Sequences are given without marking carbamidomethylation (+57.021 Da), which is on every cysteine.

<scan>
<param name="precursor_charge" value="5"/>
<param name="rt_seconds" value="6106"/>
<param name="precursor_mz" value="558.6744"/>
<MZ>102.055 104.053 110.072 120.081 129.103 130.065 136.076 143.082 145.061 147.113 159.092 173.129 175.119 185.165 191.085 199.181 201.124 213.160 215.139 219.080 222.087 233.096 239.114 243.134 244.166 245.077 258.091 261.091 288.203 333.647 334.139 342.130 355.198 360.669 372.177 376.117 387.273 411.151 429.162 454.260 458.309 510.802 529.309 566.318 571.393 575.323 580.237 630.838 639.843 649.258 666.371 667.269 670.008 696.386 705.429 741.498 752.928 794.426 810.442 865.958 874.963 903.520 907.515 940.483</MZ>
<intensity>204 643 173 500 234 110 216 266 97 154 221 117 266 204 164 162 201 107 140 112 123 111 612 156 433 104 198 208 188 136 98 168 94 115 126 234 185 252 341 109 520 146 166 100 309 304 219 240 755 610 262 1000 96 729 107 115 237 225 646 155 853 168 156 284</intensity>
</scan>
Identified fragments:
immonium E	102.055
immonium M	104.053
immonium H	110.072
y1-H2O	129.103
internal GS	145.061
y1	147.113
internal SM-CO	191.085
internal LE-CO	215.139
internal SM	219.080
internal ME-CO	233.096
b2	239.114
internal LE	243.134
y2	244.166
internal ED	245.077
internal ME	261.091
b6²⁺	334.139
internal PED	342.130
y3-H2O	355.198
internal LEE	372.177
internal MED	376.117
internal PEDS	429.162
y7²⁺	454.260
y8²⁺	510.802
y4	529.309
y9-H2O²⁺	566.318
y9²⁺	575.323
b5	580.237
y10-H2O²⁺	630.838
y10²⁺	639.843
b6-H2O	649.258
y5	666.371
b6	667.269
y11²⁺	696.386
y12²⁺	752.928
y6	794.426
y13²⁺	810.442
y14-H2O²⁺	865.958
y14²⁺	874.963
y7	907.515
y15²⁺	940.483
Candidate: THPEDSVGSMEDILEELLQHREPK
Probability correct: 0.99
Next best: n/a
Chemical formula: C118H189N33O43S | Intensity explained: 71% | Cleavages seen: 17 of 23 | Source protein: ALS2 C-terminal-like protein (ALS2CL, Q60I27) | Protein positions: 645-668 | Order not shown by the fragments: T1-H2, P3-D5, V7-S9, R21-E22

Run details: Sample organism: Homo sapiens. Sample conditions: material: bladder tissue; method: LC-MS/MS, Q Exactive HF. The protein sample was treated with trypsin for digestion. Dissociation method: HCD.